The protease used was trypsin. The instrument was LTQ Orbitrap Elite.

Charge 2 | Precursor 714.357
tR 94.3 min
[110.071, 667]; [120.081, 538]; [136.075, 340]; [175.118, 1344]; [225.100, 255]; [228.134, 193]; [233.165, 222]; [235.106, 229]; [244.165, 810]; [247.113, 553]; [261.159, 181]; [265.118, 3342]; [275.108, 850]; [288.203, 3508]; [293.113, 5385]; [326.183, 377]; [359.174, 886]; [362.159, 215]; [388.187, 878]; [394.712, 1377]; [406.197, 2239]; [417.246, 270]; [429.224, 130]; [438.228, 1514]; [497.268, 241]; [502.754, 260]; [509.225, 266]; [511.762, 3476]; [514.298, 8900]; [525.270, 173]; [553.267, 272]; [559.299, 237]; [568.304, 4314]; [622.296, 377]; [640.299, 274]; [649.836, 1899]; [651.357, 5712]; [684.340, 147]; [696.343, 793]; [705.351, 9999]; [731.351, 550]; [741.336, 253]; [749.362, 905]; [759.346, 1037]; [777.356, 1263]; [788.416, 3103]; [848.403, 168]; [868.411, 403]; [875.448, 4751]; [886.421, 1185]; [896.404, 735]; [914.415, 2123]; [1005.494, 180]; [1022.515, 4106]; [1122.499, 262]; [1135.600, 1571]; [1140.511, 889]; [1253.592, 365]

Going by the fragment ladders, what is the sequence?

With a charge of 2+, the precursor at m/z 714.357 amounts to 1426.699 Da as a neutral molecule.

Starting from water plus a proton (19.018), the y series reads from the C-terminus:
y1 175.118: +156.100 = R
y2 288.203: +113.085 = L/I
y3 417.246: +129.043 = E
y4 514.298: +97.052 = P
y5 651.357: +137.059 = H
y6 788.416: +137.059 = H
y7 875.448: +87.032 = S
y8 1022.515: +147.067 = F
y9 1135.600: +113.085 = L/I
Last y ion to MH+: 292.11 = maybe E + Y; order not shown

We read the b series from the N-terminus, starting from a proton (1.007):
b2 293.113: +292.106 = maybe E + Y; order not shown
b3 406.197: +113.084 = L/I
b4 553.267: +147.070 = F
b5 640.299: +87.032 = S
b6 777.356: +137.057 = H
b7 914.415: +137.059 = H
b9 1140.511: +226.096 = maybe E + P; order not shown
b10 1253.592: +113.081 = L/I
From the last b ion to the whole peptide (MH+ - H2O): 156.10 = R

That gives (292.106 Da)LFSHHPELR; these steps do not settle the rest. L is written for L/I.

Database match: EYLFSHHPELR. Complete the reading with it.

292.106 = EY (calculated 292.106)
The peptide's calculated mass is 1426.699 Da.

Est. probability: 99%
Peak annotations:
  175.12 y(1)
  288.20 y(2)
  417.25 y(3)
  514.30 y(4)
  651.36 y(5)
  326.18 y(5)++
  788.42 y(6)
  394.71 y(6)++
  875.45 y(7)
  438.23 y(7)++
  1022.52 y(8)
  511.76 y(8)++
  1135.60 y(9)
  568.30 y(9)++
  649.84 y(10)++
  293.11 b(2)
  406.20 b(3)
  553.27 b(4)
  640.30 b(5)
  777.36 b(6)
  914.42 b(7)
  1140.51 b(9)
  1253.59 b(10)
  497.27 y(4)-NH3
  429.22 y(7)-H2O++
  1005.49 y(8)-NH3
  502.75 y(8)-H2O++
  559.30 y(9)-H2O++
  388.19 b(3)-H2O
  759.35 b(6)-H2O
  896.40 b(7)-H2O
  1122.50 b(9)-H2O
  265.12 a(2)
  525.27 a(4)
  749.36 a(6)
  886.42 a(7)
  705.35 parent-H2O++
  225.10 int. SH
  233.17 int. LF-CO
  235.11 int. FS
  261.16 int. LF
  362.16 int. SHH
  509.23 int. FSHH
  110.07 imm. H
  120.08 imm. F
  136.08 imm. Y